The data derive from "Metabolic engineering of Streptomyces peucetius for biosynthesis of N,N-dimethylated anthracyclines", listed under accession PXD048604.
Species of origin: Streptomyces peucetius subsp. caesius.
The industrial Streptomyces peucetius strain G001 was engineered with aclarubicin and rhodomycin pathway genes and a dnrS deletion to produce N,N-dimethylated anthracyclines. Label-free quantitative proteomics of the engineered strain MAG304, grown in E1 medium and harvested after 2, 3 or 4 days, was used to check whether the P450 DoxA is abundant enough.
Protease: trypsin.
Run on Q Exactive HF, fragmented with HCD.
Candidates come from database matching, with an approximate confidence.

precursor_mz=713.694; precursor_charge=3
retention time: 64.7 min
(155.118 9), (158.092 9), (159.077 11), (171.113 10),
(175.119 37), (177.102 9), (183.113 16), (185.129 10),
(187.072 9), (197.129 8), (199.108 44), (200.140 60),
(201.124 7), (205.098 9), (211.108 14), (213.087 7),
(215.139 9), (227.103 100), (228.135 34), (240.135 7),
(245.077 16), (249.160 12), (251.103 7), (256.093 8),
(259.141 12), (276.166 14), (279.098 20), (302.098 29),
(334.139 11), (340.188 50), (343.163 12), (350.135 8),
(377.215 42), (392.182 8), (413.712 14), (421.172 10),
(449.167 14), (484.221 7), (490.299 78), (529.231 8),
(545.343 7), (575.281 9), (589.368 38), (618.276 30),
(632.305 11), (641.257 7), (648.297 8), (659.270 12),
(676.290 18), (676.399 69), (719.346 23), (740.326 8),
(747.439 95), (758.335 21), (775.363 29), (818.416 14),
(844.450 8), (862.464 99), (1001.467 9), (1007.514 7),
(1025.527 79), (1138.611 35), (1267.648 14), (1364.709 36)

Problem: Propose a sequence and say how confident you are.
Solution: NLDEGFVPELYDASVLTTR (0.99)

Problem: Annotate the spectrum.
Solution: 158.092 -> y1-17 | 159.077 -> int. AS | 175.119 -> y1 | 177.102 -> int. GF-28 | 187.072 -> int. EG | 197.129 -> int. VP | 199.108 -> int. PE-28 | 200.140 -> a2 | 205.098 -> int. GF | 211.108 -> b2-17 | 215.139 -> int. LT | 227.103 -> int. PE | 228.135 -> b2 | 245.077 -> int. DE | 251.103 -> int. YD-28 | 259.141 -> y2-17 | 276.166 -> y2 | 279.098 -> int. YD | 302.098 -> int. DEG | 334.139 -> int. EGF | 340.188 -> int. PEL | 343.163 -> b3 | 350.135 -> int. YDA | 377.215 -> y3 | 392.182 -> int. LYD | 449.167 -> int. DEGF | 490.299 -> y4 | 529.231 -> b5 | 589.368 -> y5 | 618.276 -> int. PELYD | 648.297 -> a6 | 659.270 -> b6-17 | 676.290 -> b6 | 676.399 -> y6 | 747.439 -> y7 | 758.335 -> b7-17 | 775.363 -> b7 | 844.450 -> y8-18 | 862.464 -> y8 | 1001.467 -> b9 | 1007.514 -> y9-18 | 1025.527 -> y9 | 1138.611 -> y10 | 1267.648 -> y11 | 1364.709 -> y12

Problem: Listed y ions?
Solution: y1, y2, y3, y4, y5, y6, y7, y8, y9, y10, y11 and y12.

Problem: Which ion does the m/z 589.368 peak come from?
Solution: The ion at m/z 589.368 is y5, corresponding to the last 5 residues (VLTTR), charge 1+.